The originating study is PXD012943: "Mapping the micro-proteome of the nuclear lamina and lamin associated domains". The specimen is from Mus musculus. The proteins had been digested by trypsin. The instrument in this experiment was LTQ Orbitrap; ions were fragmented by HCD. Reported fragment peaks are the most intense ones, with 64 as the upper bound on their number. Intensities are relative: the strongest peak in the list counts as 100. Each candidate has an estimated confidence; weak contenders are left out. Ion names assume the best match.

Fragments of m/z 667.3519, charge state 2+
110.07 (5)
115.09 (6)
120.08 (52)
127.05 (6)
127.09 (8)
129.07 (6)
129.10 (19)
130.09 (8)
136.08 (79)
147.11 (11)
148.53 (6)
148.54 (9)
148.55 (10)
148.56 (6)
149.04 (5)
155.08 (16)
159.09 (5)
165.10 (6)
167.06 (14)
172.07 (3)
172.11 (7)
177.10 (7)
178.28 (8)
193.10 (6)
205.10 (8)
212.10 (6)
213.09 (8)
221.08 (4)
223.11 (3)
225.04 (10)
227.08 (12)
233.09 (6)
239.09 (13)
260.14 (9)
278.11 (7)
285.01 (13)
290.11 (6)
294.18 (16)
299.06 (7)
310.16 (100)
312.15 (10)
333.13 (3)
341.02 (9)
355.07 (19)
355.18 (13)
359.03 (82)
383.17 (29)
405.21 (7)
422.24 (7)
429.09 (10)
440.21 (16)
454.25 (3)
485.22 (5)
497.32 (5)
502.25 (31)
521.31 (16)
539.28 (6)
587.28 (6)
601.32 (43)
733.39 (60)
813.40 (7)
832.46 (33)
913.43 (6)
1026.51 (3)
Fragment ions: Imm-F = 120.08; y1-H2O = 129.10; y1-NH3 = 130.09; y1 = 147.11; PD internal = 213.09; y2 = 294.18; y5-NH3++ = 310.16; VPD internal = 312.15; y3-NH3 = 405.21; y3 = 422.24; PDVQ internal = 440.21; K[+226.0776]V internal = 454.25; b2-NH3 = 485.22; b2 = 502.25; y4 = 521.31; PDVQF internal = 587.28; b3 = 601.32; y6 = 733.39; b5 = 813.40; y7 = 832.46
Match: FK[+226.0776]VPDVQFK
Est. probability: 90%
PTMs: biotinylation on K2
Chemical formula: C64H96N14O15S
Protein match: AHNAK nucleoprotein (Ahnak, E9Q616)
Residues: 4285-4293
Measured neutral mass: 1332.689 Da
Order not shown by the fragments: F1-K2, P4-D5